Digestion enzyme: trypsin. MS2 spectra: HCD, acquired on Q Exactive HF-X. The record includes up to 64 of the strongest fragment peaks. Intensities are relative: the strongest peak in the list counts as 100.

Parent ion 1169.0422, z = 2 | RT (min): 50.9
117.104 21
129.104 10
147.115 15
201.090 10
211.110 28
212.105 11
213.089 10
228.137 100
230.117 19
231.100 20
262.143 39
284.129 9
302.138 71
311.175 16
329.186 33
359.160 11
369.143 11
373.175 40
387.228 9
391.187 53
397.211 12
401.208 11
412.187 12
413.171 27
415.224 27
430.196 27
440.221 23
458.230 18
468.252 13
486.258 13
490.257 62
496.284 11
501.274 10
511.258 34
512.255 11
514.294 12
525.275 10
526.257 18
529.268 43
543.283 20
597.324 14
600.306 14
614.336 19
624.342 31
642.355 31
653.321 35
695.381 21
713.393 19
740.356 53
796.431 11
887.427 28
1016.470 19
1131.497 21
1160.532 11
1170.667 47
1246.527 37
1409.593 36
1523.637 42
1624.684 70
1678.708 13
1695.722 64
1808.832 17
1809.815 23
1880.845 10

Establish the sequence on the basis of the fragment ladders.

For precursor m/z 1169.0422 and charge 2+: neutral mass 2336.070 Da.

The y series is read from the C-terminus and starts from water plus a proton (19.018):
y1 147.115: +128.097 = K
y2 262.143: +115.028 = D
y3 391.187: +129.044 = E
y4 490.257: +99.070 = V
y5 653.321: +163.064 = Y
y6 740.356: +87.035 = S
y7 887.427: +147.071 = F
y8 1016.470: +129.043 = E
y9 1131.497: +115.027 = D
y10 1246.527: +115.030 = D
y11 1409.593: +163.066 = Y
y12 1523.637: +114.044 = N
y13 1624.684: +101.047 = T
y14 1695.722: +71.038 = A
The gap from the last y ion to the whole peptide (MH+) is 641.36, which corresponds to a stretch of undetermined residues

b ions read from the N-terminal end; the starting point is a proton (1.007):
b2 228.137: +227.130 = a gap consistent with A + R, or L/I + N, or Q + V
b3 329.186: +101.049 = T
b4 458.230: +129.044 = E
b5 529.268: +71.038 = A
b6 642.355: +113.087 = L/I
b7 713.393: +71.038 = A

From these steps alone: {227.130}TEALATNYDDEFSYVEDK. Read L as L or I.

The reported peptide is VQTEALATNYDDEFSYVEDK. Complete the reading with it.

Gap 227.130 -> VQ (227.127)
Peptide mass: 2336.033 Da (calculated).

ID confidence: high
Annotation: 129.104 (y1-H2O), 147.115 (y1), 201.090 (internal EA), 211.110 (b2-NH3), 212.105 (internal QT-H2O), 213.089 (internal TE-H2O), 228.137 (b2), 230.117 (internal QT), 231.100 (internal TE), 262.143 (y2), 284.129 (internal TEA-H2O), 302.138 (internal TEA), 311.175 (b3-H2O), 329.186 (b3), 359.160 (internal QTE), 373.175 (y3-H2O), 391.187 (y3), 415.224 (internal TEAL), 430.196 (internal QTEA), 440.221 (b4-H2O), 458.230 (b4), 490.257 (y4), 501.274 (a5), 511.258 (b5-H2O), 529.268 (b5), 624.342 (b6-H2O), 642.355 (b6), 653.321 (y5), 695.381 (b7-H2O), 713.393 (b7), 740.356 (y6), 796.431 (b8-H2O), 887.427 (y7), 1016.470 (y8), 1131.497 (y9), 1160.532 (p-NH3²⁺), 1246.527 (y10), 1409.593 (y11), 1523.637 (y12), 1624.684 (y13), 1678.708 (y14-NH3), 1695.722 (y14)